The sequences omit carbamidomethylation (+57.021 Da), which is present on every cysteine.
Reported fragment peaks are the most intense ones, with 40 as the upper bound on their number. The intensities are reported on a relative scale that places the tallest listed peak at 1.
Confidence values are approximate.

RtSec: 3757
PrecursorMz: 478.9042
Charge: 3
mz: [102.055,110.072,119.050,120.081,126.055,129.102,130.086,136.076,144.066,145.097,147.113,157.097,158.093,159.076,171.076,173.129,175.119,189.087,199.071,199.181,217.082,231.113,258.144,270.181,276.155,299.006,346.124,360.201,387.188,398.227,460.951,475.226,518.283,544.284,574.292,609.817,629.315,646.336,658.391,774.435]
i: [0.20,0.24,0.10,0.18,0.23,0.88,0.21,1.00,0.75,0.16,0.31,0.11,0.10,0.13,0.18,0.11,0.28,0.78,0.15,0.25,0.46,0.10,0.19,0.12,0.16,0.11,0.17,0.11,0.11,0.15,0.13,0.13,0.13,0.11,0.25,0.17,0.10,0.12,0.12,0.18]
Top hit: DTSEEVKQLEEK, very strong
Modified residues: none | Formula: C59H99N15O26 | Mass error: +1.5 ppm | Share of listed intensity explained: 45% | Bond coverage: 6 of 11 | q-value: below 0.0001
Peak labels: 147.113 -> y_1 +K; 276.155 -> y_2 +E; 518.283 -> y_4 +LE; 646.336 -> y_5 +Q; 774.435 -> y_6 +K; 609.817 -> y_10^2; 217.082 -> b_2 +DT; 129.102 -> y_1-H2O; 130.086 -> y_1-NH3; 258.144 -> y_2-H2O; 387.188 -> y_3-H2O; 629.315 -> y_5-NH3; 199.071 -> b_2-H2O; 189.087 -> a_2; 346.124 -> int(SEE); 102.055 -> immonium E

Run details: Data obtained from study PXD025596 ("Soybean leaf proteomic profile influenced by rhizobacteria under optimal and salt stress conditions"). Organism(s): Glycine max. The protein sample was treated with trypsin for digestion. The experiment used Q Exactive HF as its mass spectrometer.